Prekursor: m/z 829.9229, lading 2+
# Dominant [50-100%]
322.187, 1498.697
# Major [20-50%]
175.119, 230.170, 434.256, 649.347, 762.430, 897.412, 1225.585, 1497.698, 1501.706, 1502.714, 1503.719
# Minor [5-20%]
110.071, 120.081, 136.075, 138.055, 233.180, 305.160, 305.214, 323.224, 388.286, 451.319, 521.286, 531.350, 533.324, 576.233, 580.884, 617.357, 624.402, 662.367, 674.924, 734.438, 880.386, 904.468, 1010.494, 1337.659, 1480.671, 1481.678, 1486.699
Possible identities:
1. [+304.2071]-ESQLPTVM[+31.9898]DFR (confidence 0.85)
2. other (confidence 0.15)
PTMs: a TMTpro tag on the N-terminus and dioxidation on M8 | Molecular formula: C65[13C]7H116N16[15N]2O24S | Mass error: +0.4 ppm | Intensity explained: 47% | Bonds covered: 6 of 10 | Protein match: Apolipoprotein B-100 (APOB, P04114) | Species: Homo sapiens | Measured neutral mass: 1657.831 Da | Residues the ladder does not order: P5-D9
Fragment assignments: Imm-F = 120.081 | y1 = 175.119 | y2-NH3 = 305.160 | intact tag = 305.214 | y2 = 322.187 | b1 = 434.256 | b2 = 521.286 | internal-PTVM[+31.9898]D = 576.233 | b3 = 649.347 | a4 = 734.438 | b4 = 762.430 | y7-NH3 = 880.386 | y7 = 897.412 | y8 = 1010.494 | y10 = 1225.585 | b9 = 1337.659

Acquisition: The material is from Homo sapiens. The digestion used trypsin. The peptide ions were fragmented by HCD; the mass spectrometer was Orbitrap Exploris 480.